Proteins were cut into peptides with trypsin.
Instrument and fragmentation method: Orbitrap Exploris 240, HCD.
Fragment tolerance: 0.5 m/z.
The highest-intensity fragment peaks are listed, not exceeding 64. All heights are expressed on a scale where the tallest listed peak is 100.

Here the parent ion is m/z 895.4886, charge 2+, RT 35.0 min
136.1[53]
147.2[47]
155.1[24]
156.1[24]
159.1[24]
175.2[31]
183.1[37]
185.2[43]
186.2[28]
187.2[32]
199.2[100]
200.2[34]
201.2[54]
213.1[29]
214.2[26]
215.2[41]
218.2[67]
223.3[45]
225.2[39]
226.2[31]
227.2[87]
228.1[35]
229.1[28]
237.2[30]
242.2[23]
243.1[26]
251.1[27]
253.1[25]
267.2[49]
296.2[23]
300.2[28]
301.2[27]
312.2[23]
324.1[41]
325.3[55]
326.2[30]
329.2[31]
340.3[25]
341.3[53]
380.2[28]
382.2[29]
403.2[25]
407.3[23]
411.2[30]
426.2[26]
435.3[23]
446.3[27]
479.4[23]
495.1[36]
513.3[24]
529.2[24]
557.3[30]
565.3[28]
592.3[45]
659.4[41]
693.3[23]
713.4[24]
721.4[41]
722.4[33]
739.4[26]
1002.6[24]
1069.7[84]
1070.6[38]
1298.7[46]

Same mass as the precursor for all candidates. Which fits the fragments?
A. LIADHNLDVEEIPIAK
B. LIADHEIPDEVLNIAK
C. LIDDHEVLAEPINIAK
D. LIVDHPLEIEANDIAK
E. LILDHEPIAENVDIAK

Candidate E.

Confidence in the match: 99%
Labelled peaks:
147.2,y1
199.2,a2
218.2,y2
227.2,b2
312.2,a3
340.3,b3
446.3,y4
592.3,b5
659.4,y6
721.4,b6
1002.6,b9
1069.7,y10
1070.6,y10 M+1